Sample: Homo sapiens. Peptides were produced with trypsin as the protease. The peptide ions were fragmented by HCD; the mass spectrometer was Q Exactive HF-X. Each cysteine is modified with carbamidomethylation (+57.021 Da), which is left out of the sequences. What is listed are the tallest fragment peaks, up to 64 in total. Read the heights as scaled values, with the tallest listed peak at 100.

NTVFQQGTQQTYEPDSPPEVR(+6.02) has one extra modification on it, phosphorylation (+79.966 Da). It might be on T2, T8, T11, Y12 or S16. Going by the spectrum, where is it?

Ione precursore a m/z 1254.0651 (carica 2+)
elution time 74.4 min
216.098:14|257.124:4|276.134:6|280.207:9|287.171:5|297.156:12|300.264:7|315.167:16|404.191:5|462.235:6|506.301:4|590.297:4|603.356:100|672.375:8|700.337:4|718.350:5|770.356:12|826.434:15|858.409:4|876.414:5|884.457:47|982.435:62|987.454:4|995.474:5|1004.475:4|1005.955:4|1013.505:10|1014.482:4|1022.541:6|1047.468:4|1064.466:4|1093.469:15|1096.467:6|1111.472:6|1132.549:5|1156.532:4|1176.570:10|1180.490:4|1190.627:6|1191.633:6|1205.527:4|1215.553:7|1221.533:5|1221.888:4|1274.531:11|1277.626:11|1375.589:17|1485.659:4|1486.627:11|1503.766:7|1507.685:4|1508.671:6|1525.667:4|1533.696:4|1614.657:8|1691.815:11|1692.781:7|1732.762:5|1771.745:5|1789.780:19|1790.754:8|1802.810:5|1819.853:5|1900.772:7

Localized to S16: NTVFQQGTQQTYEPDS(+79.97)PPEVR(+6.02). The assignment to S16 agrees with y6 at 770.356, y8 at 982.435 and y9 at 1111.472, while the assignment to Y12 does not. The site that agrees with y6 at 770.356, y8 at 982.435 and y10 at 1274.531 is S16 and not T11. What is seen for y6 at 770.356, y8 at 982.435 and y11 at 1375.589 fits S16 and does not fit T8.

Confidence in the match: 99%
Fragment assignments:
* 280.207 = y2
* 506.301 = y4
* 603.356 = y5
* 770.356 = y6
* 982.435 = y8
* 1111.472 = y9
* 1274.531 = y10
* 1375.589 = y11
* 1732.762 = y14
* 1789.780 = y15
* 216.098 = b2
* 315.167 = b3
* 462.235 = b4
* 590.297 = b5
* 718.350 = b6
* 876.414 = b8
* 1004.475 = b9
* 1132.549 = b10
* 1525.667 = b13
* 672.375 = y6-H3PO4
* 884.457 = y8-H3PO4
* 1013.505 = y9-H3PO4
* 1093.469 = y9-H2O
* 1176.570 = y10-H3PO4
* 1277.626 = y11-H3PO4
* 1485.659 = y12-H2O
* 1486.627 = y12-NH3
* 1614.657 = y13-NH3
* 1691.815 = y15-H3PO4
* 1771.745 = y15-H2O
* 1819.853 = y16-H3PO4
* 1900.772 = y16-NH3
* 297.156 = b3-H2O
* 700.337 = b6-H2O
* 858.409 = b8-H2O
* 987.454 = b9-NH3
* 1215.553 = b11-H2O
* 1507.685 = b13-H2O
* 1508.671 = b13-NH3
* 287.171 = a3
* 257.124 = QQ internal
* 276.134 = FQ internal
* 404.191 = FQQ internal